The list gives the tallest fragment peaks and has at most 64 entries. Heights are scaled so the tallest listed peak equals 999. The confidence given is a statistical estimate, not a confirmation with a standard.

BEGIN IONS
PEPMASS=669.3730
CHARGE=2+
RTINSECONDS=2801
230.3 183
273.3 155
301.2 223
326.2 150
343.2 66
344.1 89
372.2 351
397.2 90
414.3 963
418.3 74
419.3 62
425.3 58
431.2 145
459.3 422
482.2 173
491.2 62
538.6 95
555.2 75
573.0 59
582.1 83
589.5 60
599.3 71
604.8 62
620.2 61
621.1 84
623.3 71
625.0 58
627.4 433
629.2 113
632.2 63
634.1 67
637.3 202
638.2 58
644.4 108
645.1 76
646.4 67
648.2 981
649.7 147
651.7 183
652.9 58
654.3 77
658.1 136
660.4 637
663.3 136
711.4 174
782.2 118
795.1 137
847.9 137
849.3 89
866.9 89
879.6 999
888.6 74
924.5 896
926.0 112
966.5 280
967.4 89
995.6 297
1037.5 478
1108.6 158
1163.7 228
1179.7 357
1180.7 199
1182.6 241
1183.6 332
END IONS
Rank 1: [TMT6plex]-AASPAPAEAPAR
Chance of being right: 99%
Could also be: none close
Elemental formula: C55[13C]4H97N16[15N]O18; Precursor mass error: +0.9 ppm; Backbone bonds with an ion: 7 of 11; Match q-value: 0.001; Source protein: C2H2-type domain-containing protein (PAPYR_4384, A0ABQ8UMF1); Protein's organism: Paratrimastix pyriformis; Neutral mass: 1336.731 Da
Peaks accounted for: 273.3 [a1], 301.2 [b1], 326.2 [y3-NH3], 343.2 [y3], 344.1 [a2], 372.2 [b2], 397.2 [y4-NH3], 414.3 [y4], 431.2 [a3 or y9-H2O^2], 459.3 [b3], 599.3 [a5], 627.4 [b5], 660.4 [parent-H2O^2], 711.4 [y7], 879.6 [y9], 924.5 [b8], 966.5 [y10], 967.4 [y10 13C], 995.6 [b9], 1037.5 [y11], 1163.7 [b11]

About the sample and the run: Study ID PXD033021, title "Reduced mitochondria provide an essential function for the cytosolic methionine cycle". Sample organism: Paratrimastix pyriformis. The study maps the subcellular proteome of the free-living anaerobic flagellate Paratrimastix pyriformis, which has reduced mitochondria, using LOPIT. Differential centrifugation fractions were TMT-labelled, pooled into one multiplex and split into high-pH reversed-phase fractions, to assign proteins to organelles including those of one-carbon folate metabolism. The digestion used trypsin. Acquired on Orbitrap Fusion with CID. Fragment tolerance: 0.5 m/z.